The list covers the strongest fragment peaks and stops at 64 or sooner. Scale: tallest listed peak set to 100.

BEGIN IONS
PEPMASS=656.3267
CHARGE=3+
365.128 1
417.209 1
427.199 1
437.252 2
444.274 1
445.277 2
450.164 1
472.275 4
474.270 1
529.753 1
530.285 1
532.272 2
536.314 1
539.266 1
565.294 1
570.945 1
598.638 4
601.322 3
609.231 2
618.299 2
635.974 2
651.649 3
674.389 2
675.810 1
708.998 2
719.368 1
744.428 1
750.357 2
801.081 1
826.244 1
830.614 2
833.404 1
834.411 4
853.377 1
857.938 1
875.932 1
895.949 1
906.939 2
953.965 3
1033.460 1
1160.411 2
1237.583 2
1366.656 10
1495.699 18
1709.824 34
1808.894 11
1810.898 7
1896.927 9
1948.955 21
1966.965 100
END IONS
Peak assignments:
y(3) +YVR: 437.252
y(4) +V: 536.314
y(6) +C[Carbamidomethyl]H: 833.404
y(6)^2: 417.209
y(10): 1366.656
y(11) +E: 1495.699
y(12) +K[hydroxyisobutyryl]: 1709.824
y(13) +V: 1808.894
b(4): 472.275
b(5) +E: 601.322
y(13)-H2O^2: 895.949
precursor: 1966.965
int SVK[hydroxyisobutyryl]E: 530.285
Putative peptide: ASVK[hydroxyisobutyryl]EQEYLC[Carbamidomethyl]HVYVR (high, 90%)
Modified residues: hydroxyisobutyrylation on K4 and carbamidomethylation on C10; Elemental formula: C87H135N23O27S; Calculated monoisotopic mass: 1965.9618 Da; Cleavages seen: 7 of 14; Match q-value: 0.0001; Measured neutral mass: 1965.958 Da; Stretches of unproven order: A1-S2, Q6-L9, C10-H11, Y13-R15

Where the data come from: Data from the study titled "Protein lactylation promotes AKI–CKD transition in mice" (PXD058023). Sample: Mus musculus. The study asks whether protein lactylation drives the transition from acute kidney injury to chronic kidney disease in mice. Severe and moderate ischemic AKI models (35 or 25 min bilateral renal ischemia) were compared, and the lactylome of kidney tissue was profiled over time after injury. Proteins were subjected to digestion with trypsin. For these measurements the instrument was timsTOF Pro. These are deconvoluted peaks, so an ion of higher charge, the precursor included, can appear at its 1+ m/z.